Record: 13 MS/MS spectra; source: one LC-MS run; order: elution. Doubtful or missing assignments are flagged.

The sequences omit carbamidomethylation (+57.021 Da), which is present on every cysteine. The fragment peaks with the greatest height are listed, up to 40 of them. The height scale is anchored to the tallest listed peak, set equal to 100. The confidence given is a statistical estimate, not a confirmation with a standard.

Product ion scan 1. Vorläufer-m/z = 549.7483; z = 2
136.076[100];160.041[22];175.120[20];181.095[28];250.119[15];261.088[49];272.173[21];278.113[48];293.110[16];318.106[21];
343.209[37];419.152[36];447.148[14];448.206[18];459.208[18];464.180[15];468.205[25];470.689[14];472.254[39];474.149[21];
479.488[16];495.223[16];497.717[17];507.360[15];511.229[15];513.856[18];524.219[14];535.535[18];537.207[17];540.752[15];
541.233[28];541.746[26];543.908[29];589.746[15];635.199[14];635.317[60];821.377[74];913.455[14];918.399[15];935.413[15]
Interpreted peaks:
136.076	Imm-Y
821.377	y7
635.317	y5
261.088	b2-NH3
278.113	b2
472.254	y4
343.209	y3
541.233	prec-NH3++
468.205	y8++
272.173	y2
318.106	b3-NH3
175.120	y1
459.208	y8-H2O++
935.413	y8
918.399	y8-NH3
250.119	a2
464.180	b4
447.148	b4-NH3
Potential peptides: {"YNGEYEAPR": "99%"}

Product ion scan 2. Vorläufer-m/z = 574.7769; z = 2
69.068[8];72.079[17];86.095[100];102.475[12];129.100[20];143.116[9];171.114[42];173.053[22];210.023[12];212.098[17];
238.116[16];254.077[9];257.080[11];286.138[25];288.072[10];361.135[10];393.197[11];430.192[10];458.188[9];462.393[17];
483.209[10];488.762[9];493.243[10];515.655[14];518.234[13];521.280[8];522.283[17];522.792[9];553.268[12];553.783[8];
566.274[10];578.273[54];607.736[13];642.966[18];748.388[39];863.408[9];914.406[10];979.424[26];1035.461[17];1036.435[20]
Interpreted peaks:
86.095	Imm-L/I
578.273	y6
171.114	b2
748.388	y8
286.138	b3
1035.461	y11
518.234	y11++
553.268	b6-H2O
361.135	ADSS internal
430.192	a5
863.408	y9
458.188	b5
143.116	a2
Potential peptides: {"LGDDGLADSSAK": "99%"}

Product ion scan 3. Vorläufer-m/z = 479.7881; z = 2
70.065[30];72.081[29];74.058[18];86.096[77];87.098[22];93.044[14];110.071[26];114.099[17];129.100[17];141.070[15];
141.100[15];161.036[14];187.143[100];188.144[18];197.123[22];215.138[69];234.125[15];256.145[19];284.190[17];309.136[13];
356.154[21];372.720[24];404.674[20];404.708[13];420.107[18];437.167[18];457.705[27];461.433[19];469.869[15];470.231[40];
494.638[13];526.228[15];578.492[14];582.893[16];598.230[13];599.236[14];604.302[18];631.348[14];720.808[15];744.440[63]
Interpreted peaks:
187.143	a2
86.096	Imm-L/I
215.138	b2
744.440	y6
110.071	Imm-H
372.720	y6++
631.348	y5
Potential peptides: {"TIIFISHK": "80%", "another sequence or form": "20%"}

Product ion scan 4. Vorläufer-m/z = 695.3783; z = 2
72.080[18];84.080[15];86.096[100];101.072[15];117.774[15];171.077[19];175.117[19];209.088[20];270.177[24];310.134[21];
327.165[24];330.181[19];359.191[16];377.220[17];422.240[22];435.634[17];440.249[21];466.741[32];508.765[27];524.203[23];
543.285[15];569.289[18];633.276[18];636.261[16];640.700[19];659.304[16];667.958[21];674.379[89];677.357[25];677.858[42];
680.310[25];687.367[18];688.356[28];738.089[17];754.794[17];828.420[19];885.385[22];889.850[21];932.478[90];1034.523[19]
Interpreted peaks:
86.096	Imm-L/I
932.478	y8
466.741	y8++
688.356	y6
270.177	b3
440.249	b5-H2O
175.117	y1
72.080	Imm-V
Potential peptides: {"GVLSTPFPSVTER": "90%"}

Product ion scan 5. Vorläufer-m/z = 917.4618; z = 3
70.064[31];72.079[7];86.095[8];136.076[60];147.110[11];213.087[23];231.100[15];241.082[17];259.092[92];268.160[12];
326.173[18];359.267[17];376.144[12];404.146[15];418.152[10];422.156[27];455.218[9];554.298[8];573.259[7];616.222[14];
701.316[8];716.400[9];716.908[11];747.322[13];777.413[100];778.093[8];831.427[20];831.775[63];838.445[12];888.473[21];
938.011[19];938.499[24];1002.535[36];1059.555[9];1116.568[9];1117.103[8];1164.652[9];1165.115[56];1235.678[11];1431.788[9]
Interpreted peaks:
259.092	b2
136.076	Imm-Y
1165.115	y23++
1002.535	y20++
70.064	Imm-P
422.156	b3
213.087	PD internal
888.473	y18++
831.427	y24+++
938.011	y19++
326.173	PDI internal
359.267	y3
241.082	b2-H2O
231.100	a2
404.146	b3-H2O
616.222	b5-H2O
747.322	b6
147.110	y1
1235.678	y13
716.908	y15++ 13C
1116.568	y22++
716.400	y15++
1431.788	y15
1164.652	y12
86.095	Imm-L/I
72.079	Imm-V
Potential peptides: {"EEYPDIEVTENPVAGGAGQNLHAVIK": "90%"}

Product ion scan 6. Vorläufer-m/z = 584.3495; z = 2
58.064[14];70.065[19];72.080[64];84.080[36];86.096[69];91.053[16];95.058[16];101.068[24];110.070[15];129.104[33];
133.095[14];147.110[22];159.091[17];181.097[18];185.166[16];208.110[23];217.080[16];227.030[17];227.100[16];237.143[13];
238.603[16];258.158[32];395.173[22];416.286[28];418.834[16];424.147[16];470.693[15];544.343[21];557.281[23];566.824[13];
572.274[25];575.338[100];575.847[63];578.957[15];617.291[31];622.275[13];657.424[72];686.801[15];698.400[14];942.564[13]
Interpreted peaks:
575.338	prec-H2O++
657.424	y6
86.096	Imm-L/I
72.080	Imm-V
84.080	Imm-K-NH3
129.104	y1-H2O
416.286	y4
208.110	b2-H2O
395.173	b3-NH3
544.343	y5
70.065	Imm-P
159.091	Imm-W
942.564	y8
Potential peptides: {"QPWVIQGVLK": "90%"}

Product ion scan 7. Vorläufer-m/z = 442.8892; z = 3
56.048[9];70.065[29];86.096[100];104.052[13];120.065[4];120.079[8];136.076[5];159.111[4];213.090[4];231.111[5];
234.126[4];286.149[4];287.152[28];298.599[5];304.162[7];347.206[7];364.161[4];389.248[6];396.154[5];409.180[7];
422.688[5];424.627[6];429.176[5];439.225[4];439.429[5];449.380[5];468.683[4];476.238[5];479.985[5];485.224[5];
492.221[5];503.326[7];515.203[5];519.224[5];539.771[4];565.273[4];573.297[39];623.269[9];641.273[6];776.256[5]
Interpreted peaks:
86.096	Imm-L/I
573.297	y5
70.065	Imm-P
287.152	y5++
104.052	Imm-M
623.269	b5-H2O
120.079	Imm-F
347.206	y3
409.180	b3
641.273	b5
476.238	y4
492.221	b4-H2O
234.126	a2
Potential peptides: {"FNFTMLPETAR": "99%"}

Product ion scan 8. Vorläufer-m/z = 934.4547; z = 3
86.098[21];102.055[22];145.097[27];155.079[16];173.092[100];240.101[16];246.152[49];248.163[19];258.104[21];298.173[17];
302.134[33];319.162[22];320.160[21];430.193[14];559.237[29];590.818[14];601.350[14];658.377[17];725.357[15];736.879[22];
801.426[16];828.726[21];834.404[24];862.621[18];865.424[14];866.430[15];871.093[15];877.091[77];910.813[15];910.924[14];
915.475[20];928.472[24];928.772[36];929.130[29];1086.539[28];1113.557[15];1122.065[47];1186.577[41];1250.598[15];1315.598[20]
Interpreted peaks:
173.092	b2
877.091	y23+++
246.152	y2
1122.065	y20++
1186.577	y21++
928.772	prec-NH3+++
302.134	b3
559.237	b5
1086.539	y19++
145.097	a2
102.055	Imm-E
86.098	Imm-L/I
658.377	y6
155.079	b2-H2O
1113.557	y20-NH3++
1250.598	y22++
865.424	y15++
430.193	b4
Potential peptides: {"TAEQEADDIVEEAEAKREELVAEAR": "90%"}

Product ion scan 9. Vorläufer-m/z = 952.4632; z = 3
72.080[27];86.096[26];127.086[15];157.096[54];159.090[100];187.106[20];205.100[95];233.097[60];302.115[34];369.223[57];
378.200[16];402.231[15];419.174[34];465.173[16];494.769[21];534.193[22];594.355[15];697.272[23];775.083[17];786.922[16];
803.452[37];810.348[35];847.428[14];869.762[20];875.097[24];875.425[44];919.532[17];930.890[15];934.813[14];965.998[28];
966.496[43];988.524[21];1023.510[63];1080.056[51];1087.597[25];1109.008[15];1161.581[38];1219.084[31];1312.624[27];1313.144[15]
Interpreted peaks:
159.090	Imm-W
205.100	a2
1023.510	y19++
233.097	b2
369.223	y3
1080.056	y20++
875.425	y23+++ 13C
966.496	y18++ 13C
1161.581	y21++
803.452	y7
810.348	b6
302.115	WD internal
419.174	b3
1219.084	y22++
965.998	y18++
72.080	Imm-V
86.096	Imm-L/I
1087.597	y10
875.097	y23+++
697.272	b5
534.193	b4
988.524	y9
494.769	y9++
187.106	SV internal
465.173	WDY internal
402.231	y7++
Potential peptides: {"TMWDYLDENDLSSVVVNAPVTHPPR": "90%"}

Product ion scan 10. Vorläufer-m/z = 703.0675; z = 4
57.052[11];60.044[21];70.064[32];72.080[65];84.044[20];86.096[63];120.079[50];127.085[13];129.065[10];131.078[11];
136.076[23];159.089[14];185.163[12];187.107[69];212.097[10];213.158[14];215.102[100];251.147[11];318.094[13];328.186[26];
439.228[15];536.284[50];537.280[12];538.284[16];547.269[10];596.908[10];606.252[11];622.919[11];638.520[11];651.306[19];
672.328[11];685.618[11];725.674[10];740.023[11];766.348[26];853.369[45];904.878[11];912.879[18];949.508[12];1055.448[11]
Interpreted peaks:
215.102	b2
187.107	a2
72.080	Imm-V
86.096	Imm-L/I
120.079	Imm-F
536.284	y4
853.369	y7
70.064	Imm-P
328.186	b3
766.348	y6
136.076	Imm-Y
60.044	Imm-S
84.044	Imm-E-H2O
651.306	y5
912.879	y15++
439.228	y3
213.158	VL internal
318.094	SDD internal
185.163	VL-CO internal
1055.448	y17++
Potential peptides: {"DVLVSADWVESHLDDFQSDDPTYR": "90%"}

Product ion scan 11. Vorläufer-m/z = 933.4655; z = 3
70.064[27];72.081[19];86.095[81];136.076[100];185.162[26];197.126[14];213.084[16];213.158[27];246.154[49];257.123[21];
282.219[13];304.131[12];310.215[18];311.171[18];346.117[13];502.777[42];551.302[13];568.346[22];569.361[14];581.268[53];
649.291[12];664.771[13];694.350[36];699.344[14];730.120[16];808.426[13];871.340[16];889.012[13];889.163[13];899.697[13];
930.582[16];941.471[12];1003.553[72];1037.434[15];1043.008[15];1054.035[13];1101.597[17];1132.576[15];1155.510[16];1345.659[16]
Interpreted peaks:
136.076	Imm-Y
86.095	Imm-L/I
1003.553	y9
581.268	y5
246.154	y2
694.350	y6
213.158	b2
70.064	Imm-P
185.162	a2
568.346	b6
257.123	GQA internal
72.081	Imm-V
1101.597	b11
1345.659	b13
197.126	PV internal
941.471	y17++
Potential peptides: {"IVGQAVADYLADEGYTEPVLIGYDAR": "90%"}

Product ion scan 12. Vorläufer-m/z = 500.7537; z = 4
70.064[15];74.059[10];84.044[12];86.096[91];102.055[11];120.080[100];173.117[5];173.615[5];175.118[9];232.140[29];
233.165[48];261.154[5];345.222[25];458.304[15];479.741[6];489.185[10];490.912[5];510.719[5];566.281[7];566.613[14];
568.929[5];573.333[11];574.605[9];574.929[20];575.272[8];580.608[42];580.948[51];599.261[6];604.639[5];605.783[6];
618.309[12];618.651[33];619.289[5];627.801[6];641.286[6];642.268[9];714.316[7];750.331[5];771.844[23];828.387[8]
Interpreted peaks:
86.096	Imm-L/I
345.222	y3
771.844	b15++
70.064	Imm-P
458.304	y4
84.044	Imm-E-H2O
573.333	y5
102.055	Imm-E
74.059	Imm-T
175.118	y1
828.387	b16++
714.316	b14++
173.117	y3++
Potential peptides: {"NPRENTSGDNTAGIDLGIR": "60%", "another sequence or form": "40%"}

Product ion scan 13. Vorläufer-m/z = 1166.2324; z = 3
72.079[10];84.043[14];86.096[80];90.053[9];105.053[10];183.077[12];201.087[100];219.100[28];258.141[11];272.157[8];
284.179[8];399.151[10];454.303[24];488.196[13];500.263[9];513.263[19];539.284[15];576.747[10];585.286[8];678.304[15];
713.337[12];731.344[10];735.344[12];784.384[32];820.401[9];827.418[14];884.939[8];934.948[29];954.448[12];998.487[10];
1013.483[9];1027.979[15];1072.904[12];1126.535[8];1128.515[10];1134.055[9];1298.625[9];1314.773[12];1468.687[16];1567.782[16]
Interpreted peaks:
201.087	y2-H2O
86.096	Imm-L/I
784.384	y8-H2O
219.100	y2
454.303	b5
1567.782	b15
1468.687	b14
713.337	y7-H2O
731.344	y7
72.079	Imm-V
90.053	y1
Potential peptides: {"LVGIAPDNEEMADIVAETGELVDEALANLDGIEA": "60%", "another sequence or form": "40%"}

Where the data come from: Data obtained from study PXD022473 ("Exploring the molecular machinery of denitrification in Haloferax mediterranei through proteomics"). Origin (species): Haloferax mediterranei ATCC 33500. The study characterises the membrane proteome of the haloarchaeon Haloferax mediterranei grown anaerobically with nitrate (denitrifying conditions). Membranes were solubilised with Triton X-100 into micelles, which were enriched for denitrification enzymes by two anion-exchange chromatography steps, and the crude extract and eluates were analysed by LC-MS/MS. Recorded for this sample: strain: R-4 (ATCC 33500); material: membrane fraction (detergent micelles); genotype: wild type; treatment: anaerobic with 50 mM nitrate (denitrifying); time: 6 days anaerobic incubation; medium: 20% salt water with 0.5% yeast extract; extract: Triton X-100 solubilised membrane proteins; method: reversed-phase peptide LC, positive ESI QTOF, Auto MS/MS. The sample was digested using trypsin. Precursors were fragmented using CID.